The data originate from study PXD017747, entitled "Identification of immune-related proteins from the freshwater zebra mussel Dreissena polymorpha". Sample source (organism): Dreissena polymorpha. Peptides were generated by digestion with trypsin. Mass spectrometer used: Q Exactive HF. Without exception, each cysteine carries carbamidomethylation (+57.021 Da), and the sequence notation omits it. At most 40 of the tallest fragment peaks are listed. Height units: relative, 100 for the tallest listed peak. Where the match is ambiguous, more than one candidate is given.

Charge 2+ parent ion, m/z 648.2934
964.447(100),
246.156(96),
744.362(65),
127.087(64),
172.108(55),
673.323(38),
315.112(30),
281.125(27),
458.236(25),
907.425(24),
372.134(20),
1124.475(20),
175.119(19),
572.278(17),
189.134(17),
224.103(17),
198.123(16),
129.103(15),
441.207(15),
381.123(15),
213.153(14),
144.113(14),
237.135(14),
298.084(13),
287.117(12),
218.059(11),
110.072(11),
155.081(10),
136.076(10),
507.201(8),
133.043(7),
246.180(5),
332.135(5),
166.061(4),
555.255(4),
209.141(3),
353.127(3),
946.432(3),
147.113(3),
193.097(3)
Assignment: K(carb)CGYATNPDAR
Reliability: 55%
Competing matches: (carb)-KCGYATNPDAR, probability 35%
These differ only in where the modification sits.
Organism: Dreissena polymorpha
What each peak is, taking the likeliest candidate: 133.04 immonium C(cam) | 136.08 immonium Y | 144.11 a1 | 175.12 y1 | 218.06 int(CG) | 246.16 y2 | 315.11 b2-NH3 | 332.14 b2 | 372.13 b3-NH3 | 381.12 int(CGY) | 441.21 y4-NH3 | 458.24 y4 | 555.26 y5-NH3 | 572.28 y5 | 673.32 y6 | 744.36 y7 | 907.43 y8 | 946.43 y9-H2O | 964.45 y9 | 1124.48 y10